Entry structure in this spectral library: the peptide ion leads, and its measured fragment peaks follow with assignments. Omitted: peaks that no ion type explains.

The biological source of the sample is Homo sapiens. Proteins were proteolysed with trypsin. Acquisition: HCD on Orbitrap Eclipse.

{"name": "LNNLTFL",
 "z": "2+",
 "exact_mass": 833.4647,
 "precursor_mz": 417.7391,
 "mz_values": [74.060, 86.096, 87.055, 120.080, 132.102, 197.127, 200.139, 211.107, 215.138, 221.128, 228.134, 229.092, 231.113, 249.123, 261.159, 279.170, 311.172, 324.166, 325.152, 329.182, 342.177, 380.220, 408.737, 427.267, 455.262, 538.299, 556.308, 685.370, 686.356, 703.376],
 "intensity_values": [6, 100, 6, 92, 52, 2, 4, 4, 4, 7, 18, 6, 3, 6, 4, 20, 5, 2, 3, 2, 12, 3, 2, 4, 4, 8, 8, 6, 9, 12],
 "annotation": ["imm(T)", "imm(L/I)", "imm(N)", "imm(F)", "y1", "internal LT-H2O", "a2", "b2-NH3", "internal LT", "internal TF-CO", "b2", "internal NN", "internal TF-H2O", "internal TF", "y2-H2O", "y2", "internal NLT-H2O", "b3-H2O", "b3-NH3", "internal NLT", "b3", "y3", "p-H2O++", "a4", "b4", "b5-H2O", "b5", "b6-H2O", "b6-NH3", "b6"]}
Certainty: 0.95

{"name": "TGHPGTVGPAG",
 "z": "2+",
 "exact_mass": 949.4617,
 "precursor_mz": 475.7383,
 "mz_values": [110.071, 226.118, 244.129, 256.129, 258.144, 296.135, 301.151, 402.704, 438.223, 533.250, 650.328, 689.338, 707.348],
 "intensity_values": [100, 7, 24, 6, 16, 22, 13, 14, 34, 7, 10, 10, 49],
 "annotation": ["imm(H)", "y3-H2O", "y3", "internal PGT", "internal GTV", "b3", "y4", "b9++", "b10++", "b6-H2O", "b7", "b8-H2O", "b8"]}
Certainty: 0.99

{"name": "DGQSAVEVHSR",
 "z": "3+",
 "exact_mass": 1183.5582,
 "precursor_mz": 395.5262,
 "mz_values": [101.070, 102.055, 110.071, 145.060, 173.055, 175.118, 262.151, 338.178, 363.698, 389.524, 399.213, 442.734, 498.271, 506.762, 627.321, 726.384],
 "intensity_values": [17, 10, 100, 17, 17, 33, 17, 11, 28, 14, 42, 63, 34, 9, 30, 10],
 "annotation": ["imm(Q)", "imm(E)", "imm(H)", "a2", "b2", "y1", "y2", "y9+++", "y6++", "p-H2O+++", "y3", "y8++", "y4", "y9++", "y5", "y6"]}
Certainty: 0.99

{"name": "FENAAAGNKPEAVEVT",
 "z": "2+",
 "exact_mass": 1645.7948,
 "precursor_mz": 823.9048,
 "mz_values": [120.065, 120.081, 171.112, 201.123, 219.135, 227.101, 229.118, 249.124, 257.124, 277.119, 298.141, 348.178, 391.163, 462.199, 533.237, 604.273, 714.848, 764.383, 814.899, 1043.556, 1200.588, 1299.640],
 "intensity_values": [11, 81, 13, 27, 30, 22, 15, 37, 20, 42, 32, 22, 32, 21, 26, 19, 74, 100, 27, 23, 16, 32],
 "annotation": ["y1", "imm(F)", "internal AV", "y2-H2O", "y2", "internal PE", "internal VE", "a2", "internal NAA", "b2", "internal PEA", "y3", "b3", "b4", "b5", "b6", "b14++", "b15++", "p-H2O++", "y10", "b12", "b13"]}
Certainty: 0.99

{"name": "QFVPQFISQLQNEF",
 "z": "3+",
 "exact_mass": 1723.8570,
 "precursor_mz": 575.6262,
 "mz_values": [102.055, 120.081, 166.086, 201.123, 216.098, 226.082, 226.119, 242.150, 243.109, 244.093, 248.141, 258.124, 276.135, 277.119, 329.182, 357.193, 358.176, 373.189, 375.204, 409.172, 457.242, 537.231, 582.308, 600.318, 729.370, 747.388, 860.470, 865.408],
 "intensity_values": [5, 100, 43, 5, 19, 9, 31, 10, 7, 11, 10, 7, 18, 9, 9, 9, 6, 19, 41, 8, 8, 6, 8, 19, 6, 46, 13, 14],
 "annotation": ["imm(E)", "imm(F)", "y1", "internal IS", "internal SQ", "internal NE-H2O", "internal PQ", "internal QL", "internal QN", "internal NE", "a2", "b2-H2O", "b2", "y2-H2O", "internal ISQ", "b3-H2O", "b3-NH3", "internal PQF", "b3", "y3", "internal SQLQ", "y4", "b5-H2O", "b5", "b6-H2O", "b6", "b7", "y7"]}
Certainty: 0.99